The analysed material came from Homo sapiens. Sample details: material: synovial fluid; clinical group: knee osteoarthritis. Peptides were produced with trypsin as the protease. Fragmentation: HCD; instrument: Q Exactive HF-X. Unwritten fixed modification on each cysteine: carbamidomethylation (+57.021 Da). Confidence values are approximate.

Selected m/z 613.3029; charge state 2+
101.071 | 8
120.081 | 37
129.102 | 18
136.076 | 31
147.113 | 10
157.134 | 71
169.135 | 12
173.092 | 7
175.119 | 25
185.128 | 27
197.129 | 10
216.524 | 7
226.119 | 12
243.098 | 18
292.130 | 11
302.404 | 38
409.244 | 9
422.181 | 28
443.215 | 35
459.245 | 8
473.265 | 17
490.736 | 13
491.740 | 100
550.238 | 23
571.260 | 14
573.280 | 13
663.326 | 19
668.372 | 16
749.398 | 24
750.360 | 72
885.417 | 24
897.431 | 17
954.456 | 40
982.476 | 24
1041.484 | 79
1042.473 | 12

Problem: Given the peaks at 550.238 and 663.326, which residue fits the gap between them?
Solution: The gap comes to 113.088. The residue that fits is leucine or isoleucine (L/I), residue mass 113.084.

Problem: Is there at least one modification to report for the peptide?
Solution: Nope.

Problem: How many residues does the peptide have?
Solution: It contains 11 residues.

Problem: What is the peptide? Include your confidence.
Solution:
1. ALSGFSLQSCR 0.99

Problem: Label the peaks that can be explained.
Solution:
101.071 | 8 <imm(Q)>
120.081 | 37 <imm(F)>
129.102 | 18 <?>
136.076 | 31 <?>
147.113 | 10 <?>
157.134 | 71 <a2>
169.135 | 12 <?>
173.092 | 7 <?>
175.119 | 25 <y1>
185.128 | 27 <b2>
197.129 | 10 <?>
216.524 | 7 <?>
226.119 | 12 <?>
243.098 | 18 <?>
292.130 | 11 <int(SGF)>
302.404 | 38 <?>
409.244 | 9 <?>
422.181 | 28 <y3>
443.215 | 35 <?>
459.245 | 8 <?>
473.265 | 17 <?>
490.736 | 13 <?>
491.740 | 100 <?>
550.238 | 23 <y4>
571.260 | 14 <?>
573.280 | 13 <?>
663.326 | 19 <y5>
668.372 | 16 <?>
749.398 | 24 <?>
750.360 | 72 <y6>
885.417 | 24 <?>
897.431 | 17 <y7>
954.456 | 40 <y8>
982.476 | 24 <?>
1041.484 | 79 <y9>
1042.473 | 12 <?>

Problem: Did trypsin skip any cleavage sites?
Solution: Zero.

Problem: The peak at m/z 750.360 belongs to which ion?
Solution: Ion y6 is the peak at m/z 750.360: the last 6 residues (SLQSCR), charge 1+.

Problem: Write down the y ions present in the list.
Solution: y1, y3, y4, y5, y6, y7, y8 and y9.